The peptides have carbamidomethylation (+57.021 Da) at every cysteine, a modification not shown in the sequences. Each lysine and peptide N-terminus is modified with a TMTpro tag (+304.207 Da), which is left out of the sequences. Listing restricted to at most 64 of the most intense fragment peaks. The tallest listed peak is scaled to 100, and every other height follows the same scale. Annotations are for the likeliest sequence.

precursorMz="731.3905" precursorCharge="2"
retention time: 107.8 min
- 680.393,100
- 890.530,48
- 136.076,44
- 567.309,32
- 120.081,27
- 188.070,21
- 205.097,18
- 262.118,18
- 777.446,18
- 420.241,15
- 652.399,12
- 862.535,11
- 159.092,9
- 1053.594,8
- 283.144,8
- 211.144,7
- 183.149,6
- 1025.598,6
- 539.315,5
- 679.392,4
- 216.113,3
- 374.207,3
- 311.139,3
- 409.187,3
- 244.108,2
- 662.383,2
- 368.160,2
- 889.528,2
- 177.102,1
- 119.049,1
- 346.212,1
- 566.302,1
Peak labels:
205.097  y1 +W
262.118  y2 +G
409.187  y3 +F
420.241  b1 +D
567.309  b2 +F
680.393  b3 +L
777.446  b4 +P
890.530  b5 +L
1053.594  b6 +Y
244.108  y2-H2O
662.383  b3-H2O
539.315  a2
652.399  a3
862.535  a5
1025.598  a6
183.149  int. LP-CO
211.144  int. LP
283.144  int. YF-CO
311.139  int. YF
368.160  int. YFG
374.207  int. PLY
120.081  imm(F)
136.076  imm(Y)
159.092  imm(W)
Ranked matches:
  DFLPLYFGW (prob. 99%)
PTMs: only the fixed ones | Chemical formula: C69[13C]7H101N11[15N]2O16 | Theoretical neutral mass: 1460.7665 Da | Precursor error: -0.0 ppm | Bond coverage: 8 of 8 | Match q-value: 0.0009 | Protein: 2',3'-cyclic-nucleotide 3'-phosphodiesterase (Cnp, P13233) | Termini: one end was not made by the enzyme | Residues whose order the peaks leave open: none

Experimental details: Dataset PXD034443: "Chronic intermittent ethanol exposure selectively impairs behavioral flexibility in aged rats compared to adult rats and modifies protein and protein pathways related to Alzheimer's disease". Sample source (organism): Rattus norvegicus. Sample conditions: material: hippocampus; time: aged (70 weeks old at start); tmt mix: ethanol gavage and water gavage rats; fraction: 16. Digestion protease: trypsin. Instrument | Q Exactive HF.